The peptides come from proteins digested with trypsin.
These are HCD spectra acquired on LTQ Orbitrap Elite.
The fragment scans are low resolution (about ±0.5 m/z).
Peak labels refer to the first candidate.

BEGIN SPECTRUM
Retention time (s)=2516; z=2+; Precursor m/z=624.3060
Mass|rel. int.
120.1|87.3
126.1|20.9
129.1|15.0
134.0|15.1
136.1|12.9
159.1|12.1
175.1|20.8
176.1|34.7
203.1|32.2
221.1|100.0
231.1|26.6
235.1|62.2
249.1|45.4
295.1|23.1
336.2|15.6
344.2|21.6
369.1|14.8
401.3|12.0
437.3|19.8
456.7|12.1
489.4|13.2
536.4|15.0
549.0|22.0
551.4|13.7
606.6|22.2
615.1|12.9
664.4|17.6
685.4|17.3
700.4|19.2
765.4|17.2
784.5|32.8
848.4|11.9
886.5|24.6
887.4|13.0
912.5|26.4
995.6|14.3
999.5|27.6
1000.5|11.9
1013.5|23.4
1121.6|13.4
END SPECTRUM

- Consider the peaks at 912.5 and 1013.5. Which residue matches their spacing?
  Spacing 101.0 -> threonine (T), residue mass 101.0.

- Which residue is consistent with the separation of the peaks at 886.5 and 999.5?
  The spacing comes out at 113.0. That corresponds to leucine or isoleucine (L/I), residue mass 113.1.

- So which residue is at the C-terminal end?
  Aspartate [D].

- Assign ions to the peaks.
  134.0 y1+
159.1 imm W
221.1 a2+
231.1 b2-H2O+
235.1 y2+
249.1 b2+
336.2 y3+
344.2 b3-H2O+
456.7 b7++
685.4 b5+
700.4 y6+
784.5 b6+
886.5 y7+
887.4 y7+ isotope
912.5 b7+
995.6 b8-H2O+
999.5 y8+
1000.5 y8+ isotope
1013.5 b8+

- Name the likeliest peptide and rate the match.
  FTLWHVQTTD
Probability: 0.99